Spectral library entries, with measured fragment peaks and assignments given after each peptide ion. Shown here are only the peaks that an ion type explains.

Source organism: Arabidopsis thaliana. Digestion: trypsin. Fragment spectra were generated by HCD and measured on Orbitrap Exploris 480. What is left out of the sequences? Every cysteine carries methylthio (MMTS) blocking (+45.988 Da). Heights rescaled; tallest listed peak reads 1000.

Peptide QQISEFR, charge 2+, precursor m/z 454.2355
mz: 120.0812 | int: 57 | label: Imm-F
mz: 158.0933 | int: 90 | label: y1-NH3
mz: 173.1290 | int: 48 | label: IS-CO internal
mz: 175.1196 | int: 277 | label: y1
mz: 189.0880 | int: 40 | label: SE-CO internal
mz: 199.0725 | int: 41 | label: SE-H2O internal
mz: 201.1242 | int: 56 | label: IS internal
mz: 217.0830 | int: 52 | label: SE internal
mz: 239.1147 | int: 284 | label: b2-H2O
mz: 240.0988 | int: 367 | label: b2-NH3
mz: 257.1259 | int: 42 | label: b2
mz: 305.1630 | int: 85 | label: y2-NH3
mz: 322.1886 | int: 574 | label: y2
mz: 352.2007 | int: 39 | label: b3-H2O
mz: 353.1839 | int: 36 | label: b3-NH3
mz: 381.2020 | int: 39 | label: y6-H2O++
mz: 433.2225 | int: 35 | label: y3-H2O
mz: 445.2316 | int: 645 | label: parent-H2O++
mz: 451.2301 | int: 176 | label: y3
mz: 520.2523 | int: 41 | label: y4-H2O
mz: 521.2388 | int: 30 | label: y4-NH3
mz: 538.2634 | int: 1000 | label: y4
mz: 568.2748 | int: 44 | label: b5-H2O
mz: 633.3395 | int: 55 | label: y5-H2O
mz: 651.3481 | int: 849 | label: y5
mz: 762.3817 | int: 92 | label: y6-NH3
mz: 779.4075 | int: 103 | label: y6
Certainty: 99%

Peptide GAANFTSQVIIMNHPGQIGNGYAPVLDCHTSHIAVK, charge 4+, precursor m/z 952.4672
mz: 120.0812 | int: 206 | label: Imm-F
mz: 129.0662 | int: 283 | label: b2
mz: 129.1024 | int: 493 | label: y1-H2O
mz: 136.0760 | int: 499 | label: Imm-Y
mz: 147.1129 | int: 346 | label: y1
mz: 155.0820 | int: 146 | label: PG internal
mz: 169.1339 | int: 116 | label: PV-CO internal
mz: 186.0875 | int: 316 | label: AN internal
mz: 197.1285 | int: 119 | label: PV internal
mz: 200.1036 | int: 299 | label: b3
mz: 216.0986 | int: 359 | label: SQ internal
mz: 231.1130 | int: 114 | label: FT-H2O internal
mz: 234.1244 | int: 144 | label: NF-CO internal
mz: 246.1819 | int: 160 | label: y2
mz: 249.1244 | int: 112 | label: FT internal
mz: 262.1194 | int: 200 | label: NF internal
mz: 292.1301 | int: 155 | label: GYA internal
mz: 314.1470 | int: 309 | label: b4
mz: 315.1674 | int: 212 | label: SQV internal
mz: 317.1464 | int: 195 | label: TSQ internal
mz: 317.2199 | int: 184 | label: y3
mz: 338.1835 | int: 177 | label: SHI internal
mz: 389.1833 | int: 385 | label: GYAP internal
mz: 425.2407 | int: 113 | label: PVLD internal
mz: 428.2524 | int: 141 | label: SQVI internal
mz: 444.1891 | int: 171 | label: b5-NH3
mz: 461.2148 | int: 292 | label: b5
mz: 521.2531 | int: 136 | label: y9++
mz: 545.2375 | int: 182 | label: b6-NH3
mz: 635.3105 | int: 185 | label: y11++
mz: 733.3685 | int: 762 | label: y13++
mz: 755.4404 | int: 239 | label: y7
mz: 768.8870 | int: 153 | label: y14++
mz: 769.3923 | int: 205 | label: y14++ isotope
mz: 775.0529 | int: 146 | label: y22+++
mz: 858.4166 | int: 177 | label: b9-H2O
mz: 902.4282 | int: 122 | label: y25+++
mz: 964.4656 | int: 114 | label: y18++
mz: 977.8280 | int: 111 | label: y27+++
mz: 978.1538 | int: 267 | label: y27+++ isotope
mz: 1010.8460 | int: 151 | label: y28+++
mz: 1041.4985 | int: 552 | label: y9
mz: 1156.5231 | int: 290 | label: y10
mz: 1162.0747 | int: 334 | label: y22++
mz: 1162.5742 | int: 588 | label: b23-H2O++
mz: 1269.6090 | int: 251 | label: y11
mz: 1353.1466 | int: 143 | label: y25++
mz: 1409.6868 | int: 171 | label: y26++
mz: 1465.7317 | int: 716 | label: y13
mz: 1466.7296 | int: 1000 | label: b14-H2O
mz: 1536.7671 | int: 195 | label: y14
Certainty: 99%

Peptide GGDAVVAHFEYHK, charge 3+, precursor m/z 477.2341
mz: 120.0811 | int: 237 | label: Imm-F
mz: 129.1027 | int: 846 | label: y1-H2O
mz: 130.0866 | int: 455 | label: y1-NH3
mz: 136.0761 | int: 657 | label: Imm-Y
mz: 143.1182 | int: 546 | label: AV-CO internal
mz: 145.0612 | int: 223 | label: GD-CO internal
mz: 147.1133 | int: 671 | label: y1
mz: 159.0771 | int: 370 | label: DA-CO internal
mz: 171.1134 | int: 313 | label: AV internal
mz: 171.1500 | int: 263 | label: VV-CO internal
mz: 173.0565 | int: 305 | label: GD internal
mz: 181.1089 | int: 103 | label: AH-CO internal
mz: 187.0721 | int: 447 | label: DA internal
mz: 199.1450 | int: 176 | label: VV internal
mz: 209.1042 | int: 228 | label: AH internal
mz: 230.0779 | int: 994 | label: b3
mz: 244.0940 | int: 136 | label: GDA internal
mz: 266.1622 | int: 202 | label: y2-H2O
mz: 270.1825 | int: 163 | label: AVV internal
mz: 273.1201 | int: 238 | label: a4
mz: 284.1725 | int: 206 | label: y2
mz: 286.1396 | int: 399 | label: DAV internal
mz: 301.1135 | int: 254 | label: b4
mz: 308.1727 | int: 193 | label: VAH internal
mz: 354.1761 | int: 96 | label: b8++
mz: 421.7023 | int: 354 | label: y6-H2O++
mz: 430.7077 | int: 801 | label: y6++
mz: 447.2367 | int: 222 | label: y3
mz: 457.2210 | int: 152 | label: y7-H2O++
mz: 466.2256 | int: 623 | label: y7++
mz: 506.7551 | int: 141 | label: y8-H2O++
mz: 515.7605 | int: 1000 | label: y8++
mz: 556.2882 | int: 146 | label: y9-H2O++
mz: 558.2685 | int: 86 | label: y4-H2O
mz: 565.2946 | int: 641 | label: y9++
mz: 576.2802 | int: 256 | label: y4
mz: 577.2418 | int: 172 | label: HFEY internal
mz: 600.8143 | int: 346 | label: y10++
mz: 658.3265 | int: 167 | label: y11++
mz: 705.3369 | int: 182 | label: y5-H2O
mz: 723.3484 | int: 707 | label: y5
mz: 842.4005 | int: 86 | label: y6-H2O
mz: 860.4087 | int: 469 | label: y6
mz: 913.4330 | int: 97 | label: y7-H2O
mz: 931.4453 | int: 642 | label: y7
mz: 1030.5104 | int: 322 | label: y8
Certainty: 99%